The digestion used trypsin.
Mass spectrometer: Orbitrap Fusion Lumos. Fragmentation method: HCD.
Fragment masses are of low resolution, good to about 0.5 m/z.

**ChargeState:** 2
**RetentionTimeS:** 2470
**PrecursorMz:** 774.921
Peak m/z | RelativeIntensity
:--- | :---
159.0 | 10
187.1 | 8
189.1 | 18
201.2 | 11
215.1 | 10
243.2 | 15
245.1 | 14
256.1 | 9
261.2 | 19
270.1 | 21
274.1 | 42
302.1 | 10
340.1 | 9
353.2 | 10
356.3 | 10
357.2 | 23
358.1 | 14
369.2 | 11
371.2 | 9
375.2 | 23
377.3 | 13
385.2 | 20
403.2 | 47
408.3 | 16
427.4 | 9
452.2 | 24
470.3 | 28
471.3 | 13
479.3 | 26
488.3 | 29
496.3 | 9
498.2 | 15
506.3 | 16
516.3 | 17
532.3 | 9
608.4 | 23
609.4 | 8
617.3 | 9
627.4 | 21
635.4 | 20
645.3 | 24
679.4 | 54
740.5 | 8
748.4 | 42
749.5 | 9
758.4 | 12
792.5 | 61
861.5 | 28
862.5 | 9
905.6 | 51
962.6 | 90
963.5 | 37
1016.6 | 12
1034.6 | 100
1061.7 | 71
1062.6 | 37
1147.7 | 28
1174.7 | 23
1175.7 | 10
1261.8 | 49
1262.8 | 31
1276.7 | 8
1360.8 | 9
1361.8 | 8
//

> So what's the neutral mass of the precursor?
That works out to 1547.827 Da: (m/z − 1.00728) × 2.

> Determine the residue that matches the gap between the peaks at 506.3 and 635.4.
The observed gap, 129.1, agrees with the residue mass of glutamate (E), 129.0.

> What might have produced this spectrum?
TSVSLVTILEETEK
Est. probability: 99%
Lower-ranked matches: none

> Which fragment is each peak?
- b2, 189.1
- b3-18, 270.1
- b4-18, 357.2
- b4, 375.2
- y3, 377.3
- b5-18, 470.3
- b5, 488.3
- y4, 506.3
- y5-18, 617.3
- y5, 635.4
- y6, 748.4
- y6 13C, 749.5
- y7, 861.5
- y7 13C, 862.5
- y8, 962.6
- y8 13C, 963.5
- y9, 1061.7
- y9 13C, 1062.6
- y10, 1174.7
- y10 13C, 1175.7
- y11, 1261.8
- y11 13C, 1262.8
- y12, 1360.8
- y12 13C, 1361.8

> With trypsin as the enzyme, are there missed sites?
No, none.

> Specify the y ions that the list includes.
y3, y4, y5, y6, y7, y8, y9, y10, y11 and y12.

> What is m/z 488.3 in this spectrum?
That's b5 at m/z 488.3, in other words the first 5 residues (TSVSL), charge 1+.

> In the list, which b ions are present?
b2, b4 and b5.